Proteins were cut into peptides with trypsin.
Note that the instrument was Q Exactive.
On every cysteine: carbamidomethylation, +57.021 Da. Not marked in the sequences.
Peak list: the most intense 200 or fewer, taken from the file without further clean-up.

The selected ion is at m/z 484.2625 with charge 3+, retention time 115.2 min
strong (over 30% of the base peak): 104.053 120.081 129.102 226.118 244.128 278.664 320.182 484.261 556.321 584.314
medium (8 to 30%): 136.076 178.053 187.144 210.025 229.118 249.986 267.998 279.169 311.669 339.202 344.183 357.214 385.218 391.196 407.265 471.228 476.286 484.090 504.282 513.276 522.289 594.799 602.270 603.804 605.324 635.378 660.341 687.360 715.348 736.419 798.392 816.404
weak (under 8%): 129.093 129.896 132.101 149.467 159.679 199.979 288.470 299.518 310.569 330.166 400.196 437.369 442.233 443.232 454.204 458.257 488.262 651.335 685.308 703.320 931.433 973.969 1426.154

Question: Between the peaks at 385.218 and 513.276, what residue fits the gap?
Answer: Gap: 128.058 | Match: glutamine (Q) | Residue mass: 128.059

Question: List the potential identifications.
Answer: IDRQAMTLDKFL
Confidence: 0.99

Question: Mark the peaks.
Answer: 132.10: y1, 279.17: y2, 407.27: y3, 522.29: y4, 635.38: y5, 736.42: y6, 229.12: b2, 385.22: b3, 513.28: b4, 584.31: b5, 715.35: b6, 816.40: b7, 660.34: b11 2+, 504.28: y4-H2O, 798.39: b7-H2O, 400.20: b7-NH3 2+, 651.34: b11-H2O 2+, 556.32: a5, 687.36: a6, 484.26: parent 3+, 330.17: int(TLD), 357.21: int(LDK), 391.20: int(DKF), 458.26: int(TLDK), 471.23: int(DRQA), 104.05: imm. M, 120.08: imm. F

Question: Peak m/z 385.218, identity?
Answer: Ion b3 is the peak at m/z 385.218: the first 3 residues (IDR), charge 1+.

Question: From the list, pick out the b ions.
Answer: b2, b3, b4, b5, b6, b7 and b11.

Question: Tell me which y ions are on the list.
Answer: y1, y2, y3, y4, y5 and y6.

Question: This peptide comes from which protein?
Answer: Uncharacterized protein (C4B63_21g41, A0A2V2VGP1, Trypanosoma cruzi), residues 175 to 186; number of other genes with the same peptide: 2.